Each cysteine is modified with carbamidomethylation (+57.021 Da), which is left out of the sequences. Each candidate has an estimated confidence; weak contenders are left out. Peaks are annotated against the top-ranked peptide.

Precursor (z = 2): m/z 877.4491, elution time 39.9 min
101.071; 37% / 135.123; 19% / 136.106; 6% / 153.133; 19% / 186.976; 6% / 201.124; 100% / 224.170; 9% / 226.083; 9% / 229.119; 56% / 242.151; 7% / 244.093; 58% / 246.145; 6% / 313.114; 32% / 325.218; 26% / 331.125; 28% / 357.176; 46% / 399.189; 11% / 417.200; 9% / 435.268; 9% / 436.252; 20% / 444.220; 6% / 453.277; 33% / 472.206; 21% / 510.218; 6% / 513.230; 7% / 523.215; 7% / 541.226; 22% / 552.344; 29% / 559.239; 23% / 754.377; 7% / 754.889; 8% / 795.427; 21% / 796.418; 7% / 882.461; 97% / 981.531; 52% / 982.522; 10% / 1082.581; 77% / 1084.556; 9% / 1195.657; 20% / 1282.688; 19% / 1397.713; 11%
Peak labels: 153.133 (y1+ +K(+6)), 224.170 (y2+ +A), 325.218 (y3+ +T), 453.277 (y4+ +Q), 552.344 (y5+ +V), 795.427 (y7+ +NE), 882.461 (y8+ +S), 981.531 (y9+ +V), 1082.581 (y10+ +T), 1195.657 (y11+ +L), 1282.688 (y12+ +S), 1397.713 (y13+ +D), 229.119 (b2+ +DI), 357.176 (b3+ +Q), 472.206 (b4+ +D), 559.239 (b5+ +S), 135.123 (y1-H2O+), 136.106 (y1-NH3+), 435.268 (y4-H2O+), 436.252 (y4-NH3+), 754.377 (y14-H2O++), 754.889 (y14-NH3++), 541.226 (b5-H2O+), 201.124 (a2+), 242.151 (int IQ), 244.093 (int QD), 313.114 (int QDS-H2O), 331.125 (int QDS), 417.200 (int DSLT), 101.071 (imm(Q))
Match: DIQDSLTVSNEVQTAK(+6) - 0.99
Cleavages seen: 13 of 15
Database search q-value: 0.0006
Protein match: F-actin-capping protein subunit alpha-2 (Capza2, P47754)

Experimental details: Sample origin: Mus musculus. Sample conditions: material: embryonic stem cells; silac mix: Tet1 FLAG IP (light) vs empty vector IP (heavy). The proteins were cleaved with trypsin. Mass spectrometer LTQ Orbitrap Velos, fragmentation HCD.